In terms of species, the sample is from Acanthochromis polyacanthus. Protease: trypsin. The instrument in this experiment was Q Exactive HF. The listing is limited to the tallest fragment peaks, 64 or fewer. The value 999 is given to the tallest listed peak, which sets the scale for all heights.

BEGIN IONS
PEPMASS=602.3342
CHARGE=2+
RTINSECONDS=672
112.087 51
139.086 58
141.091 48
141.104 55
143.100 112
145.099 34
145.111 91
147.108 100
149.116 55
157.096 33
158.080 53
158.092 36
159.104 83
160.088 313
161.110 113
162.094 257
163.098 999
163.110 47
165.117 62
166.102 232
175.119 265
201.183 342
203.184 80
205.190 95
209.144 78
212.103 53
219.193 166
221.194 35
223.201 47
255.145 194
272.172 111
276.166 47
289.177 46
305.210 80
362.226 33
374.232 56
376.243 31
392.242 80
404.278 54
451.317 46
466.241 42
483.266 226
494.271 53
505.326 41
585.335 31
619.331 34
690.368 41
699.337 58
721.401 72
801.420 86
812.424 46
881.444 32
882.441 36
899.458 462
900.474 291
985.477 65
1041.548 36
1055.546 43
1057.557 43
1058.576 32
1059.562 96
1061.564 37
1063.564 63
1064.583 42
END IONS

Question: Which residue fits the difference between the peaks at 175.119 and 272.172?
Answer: The distance between the peaks is 97.053, which fits the residue mass of proline (P), 97.053.

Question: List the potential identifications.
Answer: (itraq8)-SISEPNPR (99%)

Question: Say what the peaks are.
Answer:
y(1) 175.119
y(2) 272.172
y(4) 483.266
y(6) 699.337
y(7) 812.424
b(1) 392.242
b(2) 505.326
b(4) 721.401
y(1)-17 158.092
y(2)-17 255.145
y(4)-17 466.241
R-17 immonium 112.087
whole tag 305.210

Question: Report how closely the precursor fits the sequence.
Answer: Compared with the calculated m/z (602.3354), the error amounts to -2.0 ppm.

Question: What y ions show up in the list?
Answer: y1, y2, y4, y6 and y7.

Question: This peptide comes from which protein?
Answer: valine--tRNA ligase (A0A3Q1GQA0), residues 345 to 352 (not unique: other genes encoding it, 1).

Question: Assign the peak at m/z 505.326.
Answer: You are looking at b(2) at m/z 505.326, which corresponds to the first 2 residues (SI), charge 1+.